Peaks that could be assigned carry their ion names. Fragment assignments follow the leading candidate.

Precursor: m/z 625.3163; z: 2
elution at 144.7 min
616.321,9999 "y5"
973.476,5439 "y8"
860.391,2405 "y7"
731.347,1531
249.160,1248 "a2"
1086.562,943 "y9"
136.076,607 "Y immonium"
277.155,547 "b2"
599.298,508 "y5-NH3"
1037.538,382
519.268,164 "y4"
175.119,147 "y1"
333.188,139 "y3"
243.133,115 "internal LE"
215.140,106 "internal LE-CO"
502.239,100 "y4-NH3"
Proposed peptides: {"YLLEDPWGTR": 0.99}
Precursor mass error: +3.3 ppm
Matched intensity: 92%
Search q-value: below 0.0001
Precursor neutral mass: 1248.618 Da
Residues whose order the peaks leave open: E4-D5, G8-T9

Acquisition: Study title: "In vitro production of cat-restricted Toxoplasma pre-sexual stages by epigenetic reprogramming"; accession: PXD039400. Species listed for the study: Homo sapiens and Toxoplasma gondii RH. The digest was prepared with trypsin. The instrument was Q Exactive HF.